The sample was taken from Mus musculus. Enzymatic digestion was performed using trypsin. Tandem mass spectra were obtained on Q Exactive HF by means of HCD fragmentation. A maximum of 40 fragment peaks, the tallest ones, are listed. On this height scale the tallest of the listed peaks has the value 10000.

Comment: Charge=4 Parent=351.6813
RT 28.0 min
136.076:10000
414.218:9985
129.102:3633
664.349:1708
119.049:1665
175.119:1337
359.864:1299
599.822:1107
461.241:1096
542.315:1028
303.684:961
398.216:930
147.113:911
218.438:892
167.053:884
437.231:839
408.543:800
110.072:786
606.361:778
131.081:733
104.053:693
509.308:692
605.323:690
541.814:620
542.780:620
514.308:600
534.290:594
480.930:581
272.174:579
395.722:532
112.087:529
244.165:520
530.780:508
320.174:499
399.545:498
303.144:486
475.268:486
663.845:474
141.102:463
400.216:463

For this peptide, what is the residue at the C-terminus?
Residue: arginine (R).

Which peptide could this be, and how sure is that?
{"YYRMMQTVRR": 0.99}

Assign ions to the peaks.
immonium Y 136.08, y9³⁺ 414.22, y1 175.12, y8³⁺ 359.86, y7²⁺ 461.24, immonium M 104.05, y4-NH3 514.31, y6²⁺ 395.72, immonium R-NH3 112.09, y8-NH3²⁺ 530.78, int. YR 320.17

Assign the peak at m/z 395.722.
The m/z 395.722 peak is y6²⁺, meaning the last 6 residues (MQTVRR), charge 2+.

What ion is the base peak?
m/z 136.076 is labelled immonium Y, which refers to the immonium ion of tyrosine.